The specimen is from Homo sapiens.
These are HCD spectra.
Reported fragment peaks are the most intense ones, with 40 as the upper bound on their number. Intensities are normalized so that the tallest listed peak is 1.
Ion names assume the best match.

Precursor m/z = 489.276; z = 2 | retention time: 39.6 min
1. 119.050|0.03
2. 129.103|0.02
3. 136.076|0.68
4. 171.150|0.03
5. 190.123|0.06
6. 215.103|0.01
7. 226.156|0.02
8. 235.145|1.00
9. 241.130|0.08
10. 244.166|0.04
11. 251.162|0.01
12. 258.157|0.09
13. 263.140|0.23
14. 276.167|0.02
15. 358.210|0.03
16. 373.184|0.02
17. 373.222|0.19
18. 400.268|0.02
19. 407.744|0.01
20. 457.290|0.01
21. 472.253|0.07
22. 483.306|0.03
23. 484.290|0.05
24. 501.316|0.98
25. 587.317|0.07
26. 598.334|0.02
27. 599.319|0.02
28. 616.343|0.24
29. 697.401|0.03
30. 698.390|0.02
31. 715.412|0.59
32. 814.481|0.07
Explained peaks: 129.103 -> y1-H2O, 136.076 -> immonium Y, 215.103 -> internal VD, 226.156 -> y2-H2O, 235.145 -> a2, 244.166 -> y2, 251.162 -> y4^2, 258.157 -> internal TR, 263.140 -> b2, 358.210 -> y6^2, 373.184 -> internal DTR, 400.268 -> y3, 407.744 -> y7^2, 472.253 -> internal VDTR, 483.306 -> y4-H2O, 484.290 -> y4-NH3, 501.316 -> y4, 598.334 -> y5-H2O, 599.319 -> y5-NH3, 616.343 -> y5, 697.401 -> y6-H2O, 698.390 -> y6-NH3, 715.412 -> y6, 814.481 -> y7
Peptide candidates:
- YVVDTRPK	0.99
Calculated monoisotopic mass: 976.5342 Da
Matched intensity: 90%
Bonds covered: 6 of 7
Precursor neutral mass: 976.537 Da